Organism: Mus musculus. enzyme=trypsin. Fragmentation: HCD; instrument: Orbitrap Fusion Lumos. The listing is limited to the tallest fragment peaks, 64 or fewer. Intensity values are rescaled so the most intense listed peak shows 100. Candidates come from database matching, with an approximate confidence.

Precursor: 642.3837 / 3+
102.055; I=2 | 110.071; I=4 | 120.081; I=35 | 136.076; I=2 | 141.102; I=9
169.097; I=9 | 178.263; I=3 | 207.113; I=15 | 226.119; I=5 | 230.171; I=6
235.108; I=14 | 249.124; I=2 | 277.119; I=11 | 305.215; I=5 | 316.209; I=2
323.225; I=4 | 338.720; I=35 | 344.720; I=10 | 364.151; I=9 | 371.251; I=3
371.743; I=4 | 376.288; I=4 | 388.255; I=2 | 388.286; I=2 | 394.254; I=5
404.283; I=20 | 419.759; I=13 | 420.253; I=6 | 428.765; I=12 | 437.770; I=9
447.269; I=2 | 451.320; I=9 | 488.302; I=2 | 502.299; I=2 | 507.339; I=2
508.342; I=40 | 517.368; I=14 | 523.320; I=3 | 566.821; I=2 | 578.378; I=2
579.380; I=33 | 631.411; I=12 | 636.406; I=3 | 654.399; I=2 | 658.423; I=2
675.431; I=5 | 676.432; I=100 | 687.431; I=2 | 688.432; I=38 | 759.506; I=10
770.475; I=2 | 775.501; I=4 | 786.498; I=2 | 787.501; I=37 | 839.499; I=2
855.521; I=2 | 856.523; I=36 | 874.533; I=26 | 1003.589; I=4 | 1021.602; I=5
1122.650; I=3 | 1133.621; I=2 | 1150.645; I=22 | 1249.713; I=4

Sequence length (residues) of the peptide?
13 amino acid residues.

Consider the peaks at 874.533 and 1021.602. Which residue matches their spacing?
Subtraction gives 147.069, which matches the residue mass of phenylalanine (F) (147.068).

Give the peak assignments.
imm E = 102.055, imm F = 120.081, PA-CO internal = 141.102, PA internal = 169.097, SF-CO internal = 207.113, PAG internal = 226.119, SF internal = 235.108, FE-CO internal = 249.124, FE internal = 277.119, cleaved tag = 305.215, y4^2+ = 338.720, SFE internal = 364.151, a1 = 376.288, y5^2+ = 388.255, b1 = 404.283, y1 = 451.320, y2 = 508.342, b2 = 517.368, y3 = 579.380, b3 = 631.411, y4-H2O = 658.423, y4 = 676.432, b4 = 688.432, a5 = 759.506, b5-NH3 = 770.475, y5 = 775.501, b5 = 787.501, b6-H2O = 856.523, b6 = 874.533, b7-H2O = 1003.589, b7 = 1021.602, a8 = 1122.650, b8-NH3 = 1133.621, b8 = 1150.645, b9 = 1249.713

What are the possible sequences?
- [+304.2071]-VLNGVSFEVPAGK[+304.2071] | very high

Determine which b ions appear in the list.
b1, b2, b3, b4, b5, b6, b7, b8 and b9.

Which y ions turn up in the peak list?
y1, y2, y3, y4 and y5.

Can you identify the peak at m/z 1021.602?
The m/z 1021.602 peak is b7, meaning the first 7 residues (VLNGVSF), charge 1+.